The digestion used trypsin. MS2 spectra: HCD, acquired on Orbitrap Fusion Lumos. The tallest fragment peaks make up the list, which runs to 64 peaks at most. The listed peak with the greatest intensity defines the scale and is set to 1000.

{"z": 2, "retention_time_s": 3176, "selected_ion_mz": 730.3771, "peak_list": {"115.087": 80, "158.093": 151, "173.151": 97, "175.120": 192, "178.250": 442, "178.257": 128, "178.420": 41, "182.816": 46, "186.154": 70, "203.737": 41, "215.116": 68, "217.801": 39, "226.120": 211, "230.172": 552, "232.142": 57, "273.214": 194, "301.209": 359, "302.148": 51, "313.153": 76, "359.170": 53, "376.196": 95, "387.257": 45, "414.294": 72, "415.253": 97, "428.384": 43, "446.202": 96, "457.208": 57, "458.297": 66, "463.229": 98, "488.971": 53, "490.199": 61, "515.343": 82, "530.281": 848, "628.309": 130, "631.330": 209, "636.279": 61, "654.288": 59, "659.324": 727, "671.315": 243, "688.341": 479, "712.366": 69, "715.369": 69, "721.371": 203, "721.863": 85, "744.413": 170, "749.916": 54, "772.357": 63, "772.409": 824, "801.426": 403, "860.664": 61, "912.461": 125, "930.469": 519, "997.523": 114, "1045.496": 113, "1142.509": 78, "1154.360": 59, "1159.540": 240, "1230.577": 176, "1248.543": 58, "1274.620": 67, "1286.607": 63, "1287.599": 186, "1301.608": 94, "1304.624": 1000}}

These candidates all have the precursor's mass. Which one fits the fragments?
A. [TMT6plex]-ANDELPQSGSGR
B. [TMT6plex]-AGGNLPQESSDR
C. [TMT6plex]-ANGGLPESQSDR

Answer: A
Tally of matched b and y ions: 15 for A, 5 for B and 5 for C.

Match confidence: 99%
Interpreted peaks:
158.093  y1-NH3
175.120  y1
215.116  y2-NH3
226.120  internal PQ
230.172  intact tag
232.142  y2
273.214  a1
301.209  b1
302.148  y3-NH3
313.153  internal PQS
359.170  y4-NH3
376.196  y4
387.257  a2
415.253  b2
446.202  y5-NH3
457.208  internal PQSGS
463.229  y5
530.281  b3
631.330  a4
659.324  b4
671.315  y7-NH3
688.341  y7
721.371  precursor-H2O^2+
721.863  precursor-NH3^2+
744.413  a5
772.409  b5
801.426  y8
912.461  y9-H2O
930.469  y9
997.523  b7
1045.496  y10
1142.509  y11-NH3
1159.540  y11